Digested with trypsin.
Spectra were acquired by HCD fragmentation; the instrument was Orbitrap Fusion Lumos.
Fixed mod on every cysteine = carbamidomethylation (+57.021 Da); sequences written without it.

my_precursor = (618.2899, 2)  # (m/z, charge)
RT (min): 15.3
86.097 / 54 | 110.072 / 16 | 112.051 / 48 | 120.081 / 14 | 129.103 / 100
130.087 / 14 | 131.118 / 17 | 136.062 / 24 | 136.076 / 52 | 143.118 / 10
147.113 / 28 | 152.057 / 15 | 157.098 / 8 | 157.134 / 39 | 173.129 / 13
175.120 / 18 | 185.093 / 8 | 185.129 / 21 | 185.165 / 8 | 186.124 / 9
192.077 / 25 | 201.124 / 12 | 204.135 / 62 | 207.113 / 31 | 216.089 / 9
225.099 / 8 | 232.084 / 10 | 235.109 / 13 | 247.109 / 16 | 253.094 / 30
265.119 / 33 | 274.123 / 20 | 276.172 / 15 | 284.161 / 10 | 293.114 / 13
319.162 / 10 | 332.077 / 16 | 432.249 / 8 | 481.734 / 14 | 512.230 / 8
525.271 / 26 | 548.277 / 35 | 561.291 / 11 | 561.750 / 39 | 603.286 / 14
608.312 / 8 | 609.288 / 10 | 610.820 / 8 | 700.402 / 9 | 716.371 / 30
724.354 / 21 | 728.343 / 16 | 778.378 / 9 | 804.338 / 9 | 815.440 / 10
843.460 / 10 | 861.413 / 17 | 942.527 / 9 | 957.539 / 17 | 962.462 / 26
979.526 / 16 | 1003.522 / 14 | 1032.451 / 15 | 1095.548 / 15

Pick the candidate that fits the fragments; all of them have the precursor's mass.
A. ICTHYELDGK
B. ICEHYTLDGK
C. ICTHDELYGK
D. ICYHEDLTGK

A, namely ICTHYELDGK.

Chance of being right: 99%
Fragment annotation: 86.097 (Imm-L/I), 110.072 (Imm-H), 129.103 (y1-H2O), 130.087 (y1-NH3), 136.076 (Imm-Y), 147.113 (y1), 186.124 (y2-H2O), 204.135 (y2), 274.123 (b2), 319.162 (y3), 432.249 (y4), 481.734 (y8(2+)), 512.230 (b4), 561.291 (y5), 561.750 (y9(2+)), 609.288 (precursor-H2O(2+)), 724.354 (y6), 804.338 (b6), 861.413 (y7), 962.462 (y8), 1032.451 (b8)